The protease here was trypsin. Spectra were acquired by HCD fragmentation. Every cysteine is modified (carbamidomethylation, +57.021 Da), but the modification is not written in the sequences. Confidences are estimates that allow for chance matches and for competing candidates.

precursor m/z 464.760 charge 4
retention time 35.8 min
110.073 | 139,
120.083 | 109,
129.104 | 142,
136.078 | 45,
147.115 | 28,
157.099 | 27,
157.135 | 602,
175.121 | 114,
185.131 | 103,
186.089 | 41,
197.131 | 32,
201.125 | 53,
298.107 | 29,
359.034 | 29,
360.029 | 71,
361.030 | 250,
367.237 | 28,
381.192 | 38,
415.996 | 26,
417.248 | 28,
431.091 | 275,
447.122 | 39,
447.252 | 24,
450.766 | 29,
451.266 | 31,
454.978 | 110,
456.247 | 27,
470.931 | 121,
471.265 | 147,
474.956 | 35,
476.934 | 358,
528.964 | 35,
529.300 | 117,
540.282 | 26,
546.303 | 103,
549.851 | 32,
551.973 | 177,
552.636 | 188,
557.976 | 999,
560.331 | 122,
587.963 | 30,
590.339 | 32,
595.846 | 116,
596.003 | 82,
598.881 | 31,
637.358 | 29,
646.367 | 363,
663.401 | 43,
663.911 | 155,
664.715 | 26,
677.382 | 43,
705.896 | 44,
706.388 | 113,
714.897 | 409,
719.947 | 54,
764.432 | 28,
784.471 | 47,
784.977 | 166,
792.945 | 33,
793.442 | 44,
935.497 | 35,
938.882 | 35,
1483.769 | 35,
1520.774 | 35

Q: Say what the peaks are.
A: 175.121 y1, 417.248 y3, 935.497 y7, 546.303 y8²⁺, 595.846 y9²⁺, 646.367 y10²⁺, 714.897 y11²⁺, 476.934 y11³⁺, 764.432 y12²⁺, 792.945 y13²⁺, 528.964 y13³⁺, 557.976 y14³⁺, 185.131 b2, 637.358 y10-H2O²⁺, 705.896 y11-H2O²⁺, 706.388 y11-NH3²⁺, 590.339 b11-NH3²⁺, 157.135 a2, 129.104 internal GV-CO, 157.099 internal GV, 201.125 internal IS, 381.192 internal SGVH, 110.073 Imm-H, 120.083 Imm-F, 793.442 y13²⁺+i

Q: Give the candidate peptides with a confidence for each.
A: AISGVHTVRFKNELER (0.99)

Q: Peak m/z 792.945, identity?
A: At m/z 792.945 the ion is y13²⁺, which denotes the last 13 residues (GVHTVRFKNELER), charge 2+.